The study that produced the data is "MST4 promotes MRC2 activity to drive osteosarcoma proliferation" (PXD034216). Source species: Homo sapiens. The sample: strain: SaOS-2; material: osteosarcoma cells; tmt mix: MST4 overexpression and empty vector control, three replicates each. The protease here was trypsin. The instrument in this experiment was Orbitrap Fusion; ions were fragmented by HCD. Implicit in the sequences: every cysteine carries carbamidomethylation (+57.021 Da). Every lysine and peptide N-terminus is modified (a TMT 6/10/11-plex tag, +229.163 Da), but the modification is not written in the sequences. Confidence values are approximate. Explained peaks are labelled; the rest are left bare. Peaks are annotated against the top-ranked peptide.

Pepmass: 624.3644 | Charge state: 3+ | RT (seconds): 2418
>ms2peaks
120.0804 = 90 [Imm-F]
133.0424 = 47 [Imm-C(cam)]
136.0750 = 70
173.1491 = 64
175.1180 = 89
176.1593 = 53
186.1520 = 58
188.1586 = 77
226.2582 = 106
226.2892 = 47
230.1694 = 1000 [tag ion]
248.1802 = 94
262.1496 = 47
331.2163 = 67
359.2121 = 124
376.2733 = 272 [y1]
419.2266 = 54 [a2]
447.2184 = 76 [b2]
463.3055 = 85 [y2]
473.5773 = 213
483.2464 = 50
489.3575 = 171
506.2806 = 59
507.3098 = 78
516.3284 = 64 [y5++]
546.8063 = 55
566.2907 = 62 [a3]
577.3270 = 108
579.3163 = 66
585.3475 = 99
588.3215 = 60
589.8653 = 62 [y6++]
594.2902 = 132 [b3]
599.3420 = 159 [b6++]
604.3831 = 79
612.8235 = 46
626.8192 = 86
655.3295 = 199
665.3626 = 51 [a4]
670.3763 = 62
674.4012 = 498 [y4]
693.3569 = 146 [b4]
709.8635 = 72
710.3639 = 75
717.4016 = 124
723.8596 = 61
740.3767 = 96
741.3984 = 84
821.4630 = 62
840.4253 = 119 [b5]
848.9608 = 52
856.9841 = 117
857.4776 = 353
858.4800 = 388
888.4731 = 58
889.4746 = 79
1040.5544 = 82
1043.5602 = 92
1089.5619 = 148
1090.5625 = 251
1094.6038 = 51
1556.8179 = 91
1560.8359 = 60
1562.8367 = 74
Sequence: GCFVFKPNSK
Certainty: firm
PTMs: only the fixed ones | Elemental formula: C78[13C]12H142N17[15N]3O20S | Calculated monoisotopic mass: 1870.0744 Da | Precursor mass error: -1.6 ppm | Explained intensity: 38% | Protein match: Origin recognition complex subunit 3 (ORC3, Q9UBD5) | Protein's organism: Homo sapiens | Precursor neutral mass: 1870.071 Da | Order not fixed by the main ion series: G1-C2, P7-N8